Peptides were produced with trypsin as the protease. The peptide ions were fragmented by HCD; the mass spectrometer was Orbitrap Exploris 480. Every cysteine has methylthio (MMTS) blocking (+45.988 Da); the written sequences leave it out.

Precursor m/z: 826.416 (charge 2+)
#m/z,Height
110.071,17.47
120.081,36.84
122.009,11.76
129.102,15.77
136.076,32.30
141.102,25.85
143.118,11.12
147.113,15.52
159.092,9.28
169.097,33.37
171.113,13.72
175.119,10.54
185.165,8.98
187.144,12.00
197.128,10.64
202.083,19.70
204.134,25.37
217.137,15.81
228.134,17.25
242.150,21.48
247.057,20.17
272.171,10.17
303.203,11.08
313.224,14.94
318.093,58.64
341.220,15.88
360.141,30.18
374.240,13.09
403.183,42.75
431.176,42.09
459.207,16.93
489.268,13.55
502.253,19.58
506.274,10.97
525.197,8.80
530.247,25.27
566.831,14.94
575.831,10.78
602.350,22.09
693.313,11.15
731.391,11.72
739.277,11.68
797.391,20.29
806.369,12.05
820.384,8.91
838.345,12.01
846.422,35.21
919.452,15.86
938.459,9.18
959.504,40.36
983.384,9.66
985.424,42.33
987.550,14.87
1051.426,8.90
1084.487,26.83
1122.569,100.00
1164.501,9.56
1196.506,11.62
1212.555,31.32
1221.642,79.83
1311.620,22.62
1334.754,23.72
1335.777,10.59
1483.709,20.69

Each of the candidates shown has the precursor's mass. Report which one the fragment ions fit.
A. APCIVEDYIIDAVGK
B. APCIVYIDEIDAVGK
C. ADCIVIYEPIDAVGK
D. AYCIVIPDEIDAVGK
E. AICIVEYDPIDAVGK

APCIVYIDEIDAVGK, candidate B. b and y ions matched in the spectrum: 13 for A, 17 for B, 6 for C, 8 for D and 6 for E.

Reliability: 0.90
Assignments:
- 129.10: y1-H2O+
- 136.08: imm(Y)
- 141.10: a2+
- 143.12: int. AV-CO
- 147.11: y1+
- 169.10: b2+
- 171.11: int. AV
- 204.13: y2+
- 228.13: int. AVG
- 247.06: int. PC
- 303.20: y3+
- 318.09: b3+
- 360.14: int. PCI
- 374.24: y4+
- 403.18: a4+
- 431.18: b4+
- 459.21: int. PCIV
- 489.27: y5+
- 502.25: a5+
- 530.25: b5+
- 602.35: y6+
- 693.31: b6+
- 731.39: y7+
- 846.42: y8+
- 959.50: y9+
- 1122.57: y10+
- 1221.64: y11+
- 1483.71: y13+